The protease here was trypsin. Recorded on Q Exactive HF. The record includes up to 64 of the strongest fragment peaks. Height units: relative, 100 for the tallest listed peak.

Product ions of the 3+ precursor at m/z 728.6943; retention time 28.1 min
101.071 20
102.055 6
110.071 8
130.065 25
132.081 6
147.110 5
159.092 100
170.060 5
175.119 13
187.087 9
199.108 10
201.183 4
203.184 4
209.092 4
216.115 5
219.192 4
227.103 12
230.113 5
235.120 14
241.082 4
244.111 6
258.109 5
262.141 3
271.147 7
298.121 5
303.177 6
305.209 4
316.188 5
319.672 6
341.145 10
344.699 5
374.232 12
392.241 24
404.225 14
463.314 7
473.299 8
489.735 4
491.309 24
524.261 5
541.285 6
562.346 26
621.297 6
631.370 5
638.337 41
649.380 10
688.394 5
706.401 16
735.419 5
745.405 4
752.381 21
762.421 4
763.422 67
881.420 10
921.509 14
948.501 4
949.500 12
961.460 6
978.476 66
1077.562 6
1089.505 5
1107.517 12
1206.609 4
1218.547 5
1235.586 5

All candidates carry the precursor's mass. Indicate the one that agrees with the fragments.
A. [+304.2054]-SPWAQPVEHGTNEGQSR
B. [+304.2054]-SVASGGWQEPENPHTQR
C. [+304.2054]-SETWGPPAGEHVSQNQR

Chosen: B ([+304.2054]-SVASGGWQEPENPHTQR). b and y ions that find a matching peak: 2 for A, 22 for B and 3 for C.

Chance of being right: 99%
Fragment annotation:
101.07,immonium Q
102.06,immonium E
110.07,immonium H
159.09,immonium W
175.12,y1
199.11,internal EP-CO
209.09,internal EP-H2O
227.10,internal EP
230.11,internal TQ
235.12,internal PH
258.11,internal QE
262.14,y4-H2O++
271.15,y4++
303.18,y2
319.67,y5++
341.15,internal PEN
392.24,b1
404.23,y3
463.31,a2
473.30,b2-H2O
489.74,y8++
491.31,b2
524.26,y4-NH3
541.29,y4
562.35,b3
631.37,b4-H2O
638.34,y5
649.38,b4
688.39,b5-H2O
706.40,b5
745.41,b6-H2O
752.38,y6
763.42,b6
881.42,y7
921.51,a7
949.50,b7
961.46,y8-NH3
978.48,y8
1077.56,b8
1089.51,y9-H2O
1107.52,y9
1206.61,b9
1218.55,y10-NH3
1235.59,y10